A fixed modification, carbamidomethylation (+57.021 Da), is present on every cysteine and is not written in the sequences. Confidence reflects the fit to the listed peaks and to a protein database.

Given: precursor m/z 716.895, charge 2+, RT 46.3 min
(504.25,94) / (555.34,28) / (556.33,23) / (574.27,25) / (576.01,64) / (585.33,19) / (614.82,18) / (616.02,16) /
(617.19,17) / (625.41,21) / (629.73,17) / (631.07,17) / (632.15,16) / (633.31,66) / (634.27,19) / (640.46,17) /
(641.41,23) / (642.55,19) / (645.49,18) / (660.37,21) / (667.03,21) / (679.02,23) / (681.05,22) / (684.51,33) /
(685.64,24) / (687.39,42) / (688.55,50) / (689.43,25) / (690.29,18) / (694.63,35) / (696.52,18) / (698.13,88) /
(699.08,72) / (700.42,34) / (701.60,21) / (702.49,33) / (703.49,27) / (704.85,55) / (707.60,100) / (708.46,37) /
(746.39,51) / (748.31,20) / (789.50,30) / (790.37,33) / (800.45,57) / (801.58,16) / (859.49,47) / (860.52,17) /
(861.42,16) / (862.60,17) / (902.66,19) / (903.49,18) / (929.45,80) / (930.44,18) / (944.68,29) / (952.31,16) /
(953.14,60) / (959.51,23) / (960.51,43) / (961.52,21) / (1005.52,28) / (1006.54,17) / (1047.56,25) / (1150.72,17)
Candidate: GFQQLLLEPM[+15.9949]LK (near certain, 99%)
Formula: C66H109N15O18S
Explained intensity: 34%
Bonds covered: 6 of 11
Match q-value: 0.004
Observed mass: 1431.775 Da
Order not shown by the fragments: Q3-L5, P9-K12
Matched peaks:
504.25,y4
574.27,b5
614.82,y10++
633.31,y5
634.27,y5 M+1
687.39,b6
688.55,y11++
707.60,precursor-H2O++
746.39,y6
800.45,b7
801.58,b7 M+1
859.49,y7
860.52,y7 M+1
929.45,b8
930.44,b8 M+1

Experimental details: The sample: run type: standard; material: synthetic tryptic peptide pool. Instrument: Orbitrap Fusion ETD; fragmentation: CID. Low-resolution MS/MS; allow 0.5 m/z on fragment masses. Material: synthetic peptides.